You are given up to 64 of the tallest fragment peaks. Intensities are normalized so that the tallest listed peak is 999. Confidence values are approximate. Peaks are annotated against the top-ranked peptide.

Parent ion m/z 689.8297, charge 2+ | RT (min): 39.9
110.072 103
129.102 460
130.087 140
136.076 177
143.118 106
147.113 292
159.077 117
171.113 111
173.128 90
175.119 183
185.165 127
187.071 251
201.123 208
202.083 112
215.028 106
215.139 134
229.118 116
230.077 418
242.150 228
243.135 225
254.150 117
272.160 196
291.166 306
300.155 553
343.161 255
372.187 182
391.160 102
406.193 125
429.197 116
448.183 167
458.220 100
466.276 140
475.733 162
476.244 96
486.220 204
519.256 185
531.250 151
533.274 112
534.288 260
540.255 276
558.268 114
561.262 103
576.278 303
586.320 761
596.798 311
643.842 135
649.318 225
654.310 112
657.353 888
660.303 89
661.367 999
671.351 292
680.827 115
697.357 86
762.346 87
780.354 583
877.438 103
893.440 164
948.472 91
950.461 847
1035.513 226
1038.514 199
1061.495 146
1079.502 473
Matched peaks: 147.113 = y1 +K; 291.166 = y3 +GS; 406.193 = y4 +D; 534.288 = y5 +K; 649.318 = y6 +D; 780.354 = y7 +M; 893.440 = y8 +I; 950.461 = y9 +G; 475.733 = y9^2+; 1079.502 = y10 +E; 540.255 = y10^2+; 596.798 = y11^2+ +I; 654.310 = y12^2+ +D; 187.071 = b2 +AD; 300.155 = b3 +I; 429.197 = b4 +E; 486.220 = b5 +G; 129.102 = y1-H2O; 130.087 = y1-NH3; 762.346 = y7-H2O; 1061.495 = y10-H2O; 531.250 = y10-H2O^2+; 159.077 = a2; 272.160 = a3; 680.827 = p-H2O^2+; 143.118 = internal-GI-CO; 171.113 = internal-GI; 201.123 = internal-DI-CO; 215.139 = internal-IE-CO; 229.118 = internal-DI; 243.135 = internal-IE
Match: ADIEGIMDKDGSK
Conf.: 99%
PTMs: none
Calculated monoisotopic mass: 1377.6446 Da
Precursor error: +0.2 ppm
Explained intensity: 51%
Bonds covered: 11 of 12
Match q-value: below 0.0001
Precursor neutral mass: 1377.645 Da
Stretches of unproven order: G11-S12

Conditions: Sample organism: Ectocarpus siliculosus. Proteolytic enzyme: trypsin. Mass spectrometer Q Exactive HF-X, fragmentation HCD.